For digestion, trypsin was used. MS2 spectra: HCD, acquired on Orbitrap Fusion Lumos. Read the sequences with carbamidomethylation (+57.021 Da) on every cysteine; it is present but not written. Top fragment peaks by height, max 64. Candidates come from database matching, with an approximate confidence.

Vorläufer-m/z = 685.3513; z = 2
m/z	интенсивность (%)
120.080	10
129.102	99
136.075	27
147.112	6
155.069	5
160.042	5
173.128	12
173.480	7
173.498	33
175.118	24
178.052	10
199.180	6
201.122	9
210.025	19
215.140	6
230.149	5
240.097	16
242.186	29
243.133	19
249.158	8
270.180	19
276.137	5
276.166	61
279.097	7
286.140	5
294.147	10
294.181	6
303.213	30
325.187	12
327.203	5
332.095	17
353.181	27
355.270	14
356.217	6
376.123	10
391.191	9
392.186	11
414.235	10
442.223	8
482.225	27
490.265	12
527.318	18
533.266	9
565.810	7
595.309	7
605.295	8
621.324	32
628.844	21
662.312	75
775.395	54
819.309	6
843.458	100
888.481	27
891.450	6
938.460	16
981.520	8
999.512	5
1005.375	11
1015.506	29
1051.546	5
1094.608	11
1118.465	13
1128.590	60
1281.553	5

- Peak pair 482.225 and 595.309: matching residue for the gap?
  A difference of 113.084 is observed; it matches leucine or isoleucine (L/I), residue mass 113.084.

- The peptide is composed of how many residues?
  Its length is 11 residues.

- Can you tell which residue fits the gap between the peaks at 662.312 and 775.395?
  The peaks are 113.083 apart, matching leucine or isoleucine (L/I) with residue mass 113.084.

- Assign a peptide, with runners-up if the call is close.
  * [Gln->pyro-Glu]-QQLELLEDDKR | very high

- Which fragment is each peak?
  662.31 = y5, 775.40 = y6, 621.32 = y10-NH3^2, 303.21 = y2, 353.18 = b3, 888.48 = y7, 482.23 = b4, 175.12 = y1, 240.10 = b2, 325.19 = a3, 533.27 = y4, 565.81 = y9^2, 595.31 = b5, 356.22 = internal LEL, 999.51 = y8-H2O